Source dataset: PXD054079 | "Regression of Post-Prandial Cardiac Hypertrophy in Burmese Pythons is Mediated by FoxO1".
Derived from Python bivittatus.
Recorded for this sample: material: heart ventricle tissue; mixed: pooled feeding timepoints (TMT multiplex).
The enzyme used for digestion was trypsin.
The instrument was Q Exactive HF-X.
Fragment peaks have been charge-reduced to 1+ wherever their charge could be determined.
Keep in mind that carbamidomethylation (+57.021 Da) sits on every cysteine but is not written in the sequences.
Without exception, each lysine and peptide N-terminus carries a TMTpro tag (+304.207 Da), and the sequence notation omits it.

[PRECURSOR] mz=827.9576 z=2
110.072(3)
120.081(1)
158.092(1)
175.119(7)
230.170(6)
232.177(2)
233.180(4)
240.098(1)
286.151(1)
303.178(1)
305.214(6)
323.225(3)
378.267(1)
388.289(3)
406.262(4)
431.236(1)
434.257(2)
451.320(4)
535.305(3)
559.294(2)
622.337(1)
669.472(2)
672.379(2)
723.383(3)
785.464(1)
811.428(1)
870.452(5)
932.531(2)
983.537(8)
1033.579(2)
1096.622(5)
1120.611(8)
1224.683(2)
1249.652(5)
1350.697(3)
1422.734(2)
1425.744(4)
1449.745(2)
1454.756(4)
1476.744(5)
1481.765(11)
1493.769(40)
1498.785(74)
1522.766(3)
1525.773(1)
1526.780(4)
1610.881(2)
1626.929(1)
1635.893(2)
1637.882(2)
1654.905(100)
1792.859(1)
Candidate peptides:
1) TESTFLLQQQR - 99%
Calculated monoisotopic mass: 1653.9011 Da; Explained intensity: 47%; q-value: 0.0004; Species: Python bivittatus; Precursor neutral mass: 1653.901 Da; Order not fixed by the main ion series: none
Matched peaks: 1654.905 (p) | 983.537 (b6) | 1120.611 (y9) | 175.119 (y1) | 305.214 (intact tag) | 1096.622 (b7) | 870.452 (b5) | 1249.652 (y10) | 406.262 (b1) | 535.305 (b2) | 723.383 (b4) | 672.379 (y5) | 932.531 (y7) | 1033.579 (y8) | 559.294 (y4) | 1224.683 (b8) | 286.151 (y2-NH3) | 158.092 (y1-NH3) | 431.236 (y3) | 785.464 (y6) | 120.081 (immonium F) | 622.337 (b3) | 303.178 (y2) | 378.267 (a1)